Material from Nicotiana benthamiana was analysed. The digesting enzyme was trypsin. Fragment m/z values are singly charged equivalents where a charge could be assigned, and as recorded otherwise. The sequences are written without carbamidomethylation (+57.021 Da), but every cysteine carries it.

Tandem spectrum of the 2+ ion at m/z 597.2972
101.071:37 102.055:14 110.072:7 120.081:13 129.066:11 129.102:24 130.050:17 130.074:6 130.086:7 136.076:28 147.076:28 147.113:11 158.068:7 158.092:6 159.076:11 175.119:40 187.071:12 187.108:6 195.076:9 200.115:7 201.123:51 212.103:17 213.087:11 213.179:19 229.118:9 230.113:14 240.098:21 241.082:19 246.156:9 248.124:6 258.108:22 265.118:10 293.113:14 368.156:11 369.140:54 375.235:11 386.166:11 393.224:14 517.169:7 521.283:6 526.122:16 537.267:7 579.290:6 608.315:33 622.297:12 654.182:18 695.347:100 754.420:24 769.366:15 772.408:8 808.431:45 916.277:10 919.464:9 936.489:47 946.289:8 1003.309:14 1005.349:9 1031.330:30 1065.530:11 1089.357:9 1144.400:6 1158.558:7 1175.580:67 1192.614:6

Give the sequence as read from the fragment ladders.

Converting the precursor at m/z 597.2972 (2+) to neutral mass gives 1192.580 Da.

y ions in order from the C-terminus, measured from water plus a proton (19.018):
y1 175.119: +156.101 = R
y2 246.156: +71.037 = A
y3 393.224: +147.068 = F
y4 521.283: +128.059 = Q
y5 608.315: +87.032 = S
y6 695.347: +87.032 = S
y7 808.431: +113.084 = L/I
y8 936.489: +128.058 = Q
y9 1065.530: +129.041 = E
Step from the last y ion to MH+: 128.06 = Q

Stepping through the b ions from the N-terminus, beginning from a proton (1.007):
b2 258.108: +257.101 = possibly A + W, or C(+57.02) + P, or E + Q (order not shown)
b3 386.166: +128.058 = Q

The matched sequence, QEQLSSQFAR, has a theoretical mass of 1192.584 Da. These steps cannot tell L from I.

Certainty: very strong
Annotated peaks: {"101.071": "a1", "102.055": "Imm-E", "120.081": "Imm-F", "158.092": "y1-NH3", "175.119": "y1", "201.123": "internal-LS", "230.113": "a2", "240.098": "b2-H2O", "241.082": "b2-NH3", "246.156": "y2", "258.108": "b2", "368.156": "b3-H2O", "369.140": "b3-NH3", "386.166": "b3", "393.224": "y3", "521.283": "y4", "608.315": "y5", "695.347": "y6", "808.431": "y7", "919.464": "y8-NH3", "936.489": "y8", "1065.530": "y9"}